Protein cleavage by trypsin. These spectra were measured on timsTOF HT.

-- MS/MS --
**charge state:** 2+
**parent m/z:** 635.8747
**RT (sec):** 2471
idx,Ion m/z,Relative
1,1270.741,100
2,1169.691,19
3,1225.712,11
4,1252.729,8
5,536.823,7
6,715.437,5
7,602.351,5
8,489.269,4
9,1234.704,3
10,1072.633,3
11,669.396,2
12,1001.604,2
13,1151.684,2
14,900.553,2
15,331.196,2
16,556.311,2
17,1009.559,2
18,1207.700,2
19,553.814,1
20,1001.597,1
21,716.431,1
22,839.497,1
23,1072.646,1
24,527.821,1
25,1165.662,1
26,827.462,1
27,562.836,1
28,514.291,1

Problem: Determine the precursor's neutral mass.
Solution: Using (m/z − 1.00728) × 2, the mass is 1269.735 Da.

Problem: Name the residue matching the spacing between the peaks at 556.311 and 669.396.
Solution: For a gap of 113.085, the match is leucine or isoleucine (L/I), with residue mass 113.084.

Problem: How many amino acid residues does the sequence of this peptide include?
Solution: 12 residues long.

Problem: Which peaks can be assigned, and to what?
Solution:
* 331.196 = y3
* 489.269 = y5
* 602.351 = y6
* 715.437 = y7
* 900.553 = y8
* 1001.597 = y9
* 1072.633 = y10
* 536.823 = y10^2+
* 1169.691 = y11
* 556.311 = b5
* 669.396 = b6
* 839.497 = b8
* 514.291 = b10^2+
* 527.821 = y10-18^2+
* 1151.684 = y11-18
* 1009.559 = b10-18
* 553.814 = b11-18^2+
* 1270.741 = parent

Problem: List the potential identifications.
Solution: TPATK(+57.02)LLGTSPK (prob. 90%)